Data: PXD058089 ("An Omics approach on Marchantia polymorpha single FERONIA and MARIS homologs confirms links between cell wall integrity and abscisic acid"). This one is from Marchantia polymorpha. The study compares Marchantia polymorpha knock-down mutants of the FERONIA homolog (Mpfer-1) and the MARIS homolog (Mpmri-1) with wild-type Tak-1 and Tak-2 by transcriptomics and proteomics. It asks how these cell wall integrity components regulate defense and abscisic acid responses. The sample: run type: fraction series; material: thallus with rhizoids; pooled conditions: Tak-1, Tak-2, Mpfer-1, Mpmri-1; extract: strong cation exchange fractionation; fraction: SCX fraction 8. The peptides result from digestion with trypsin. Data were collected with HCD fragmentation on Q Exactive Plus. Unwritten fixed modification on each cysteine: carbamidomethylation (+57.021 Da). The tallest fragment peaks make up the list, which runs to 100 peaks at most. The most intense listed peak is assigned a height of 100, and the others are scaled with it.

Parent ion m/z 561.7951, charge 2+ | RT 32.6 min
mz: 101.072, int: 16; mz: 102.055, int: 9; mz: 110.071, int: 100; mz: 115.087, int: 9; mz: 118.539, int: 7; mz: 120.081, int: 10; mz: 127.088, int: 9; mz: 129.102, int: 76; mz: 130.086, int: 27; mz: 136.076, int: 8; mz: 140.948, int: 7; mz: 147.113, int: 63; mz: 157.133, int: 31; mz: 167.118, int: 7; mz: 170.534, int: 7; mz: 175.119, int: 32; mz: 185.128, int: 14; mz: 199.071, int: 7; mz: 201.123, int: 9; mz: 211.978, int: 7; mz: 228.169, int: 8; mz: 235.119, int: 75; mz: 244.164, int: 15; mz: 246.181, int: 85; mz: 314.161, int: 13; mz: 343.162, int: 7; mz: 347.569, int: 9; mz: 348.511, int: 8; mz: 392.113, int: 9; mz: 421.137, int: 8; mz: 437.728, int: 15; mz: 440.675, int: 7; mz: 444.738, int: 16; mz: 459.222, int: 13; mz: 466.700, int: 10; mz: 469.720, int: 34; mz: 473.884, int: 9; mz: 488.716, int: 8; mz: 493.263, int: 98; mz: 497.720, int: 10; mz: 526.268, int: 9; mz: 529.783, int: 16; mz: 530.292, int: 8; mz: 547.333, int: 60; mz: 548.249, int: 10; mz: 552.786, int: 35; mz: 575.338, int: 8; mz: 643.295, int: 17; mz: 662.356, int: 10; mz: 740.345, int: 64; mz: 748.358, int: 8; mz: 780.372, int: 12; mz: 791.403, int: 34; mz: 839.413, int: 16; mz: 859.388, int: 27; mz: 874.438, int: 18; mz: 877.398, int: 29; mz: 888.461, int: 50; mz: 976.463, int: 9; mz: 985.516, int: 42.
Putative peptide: HPPTDLTDVK
Est. probability: 99%
Alternatives: nothing close
Modifications: none
Calculated mass: 1121.5717 Da
Error: +3.5 ppm
Backbone bonds with an ion: 6 of 9
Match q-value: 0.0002
Neutral mass: 1121.576 Da
Stretches of unproven order: T4-D5, L6-D8
What each peak is: y1 = 147.113; y2 = 246.181; y5 = 575.338; y7 = 791.403; y8 = 888.461; y8++ = 444.738; y9 = 985.516; y9++ = 493.263; b2 = 235.119; b5 = 548.249; b8 = 877.398; b9 = 976.463; y1-H2O = 129.102; y1-NH3 = 130.086; y2-H2O = 228.169; b3-H2O = 314.161; b8-H2O = 859.388; precursor-H2O++ = 552.786; int(PTDLTD) = 643.295; imm H = 110.071